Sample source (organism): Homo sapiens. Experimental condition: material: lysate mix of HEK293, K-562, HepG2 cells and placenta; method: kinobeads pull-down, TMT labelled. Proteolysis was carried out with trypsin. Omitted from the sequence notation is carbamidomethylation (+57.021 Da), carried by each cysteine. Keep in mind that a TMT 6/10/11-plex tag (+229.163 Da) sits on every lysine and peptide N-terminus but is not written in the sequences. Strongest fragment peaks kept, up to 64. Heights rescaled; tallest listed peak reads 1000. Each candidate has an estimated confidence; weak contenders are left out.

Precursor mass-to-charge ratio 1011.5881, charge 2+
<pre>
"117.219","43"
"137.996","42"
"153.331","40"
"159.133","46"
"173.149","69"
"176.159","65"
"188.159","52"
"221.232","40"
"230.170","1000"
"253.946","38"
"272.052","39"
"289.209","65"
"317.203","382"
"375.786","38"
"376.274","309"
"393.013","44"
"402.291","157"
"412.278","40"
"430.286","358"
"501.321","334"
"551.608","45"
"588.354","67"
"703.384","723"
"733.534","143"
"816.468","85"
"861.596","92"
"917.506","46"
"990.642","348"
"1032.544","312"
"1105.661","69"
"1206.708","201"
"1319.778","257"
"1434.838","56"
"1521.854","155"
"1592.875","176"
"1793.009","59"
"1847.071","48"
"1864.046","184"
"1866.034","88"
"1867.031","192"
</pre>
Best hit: SLASDITDEQKK (high)
Molecular formula: C79[13C]12H155N18[15N]3O29
Monoisotopic mass: 2021.1613 Da
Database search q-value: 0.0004
Source protein: Ribosyldihydronicotinamide dehydrogenase [quinone] (NQO2, P16083)
Location: 80-91
Protein's organism: Homo sapiens
Neutral mass: 2021.162 Da
Ion assignments:
* 230.170 = tag ion
* 289.209 = a1
* 317.203 = b1
* 376.274 = y1
* 402.291 = a2
* 412.278 = b2-H2O
* 430.286 = b2
* 501.321 = b3
* 588.354 = b4
* 703.384 = b5
* 733.534 = y2
* 816.468 = b6
* 861.596 = y3
* 917.506 = b7
* 990.642 = y4
* 1032.544 = b8
* 1105.661 = y5
* 1206.708 = y6
* 1319.778 = y7
* 1434.838 = y8
* 1521.854 = y9
* 1592.875 = y10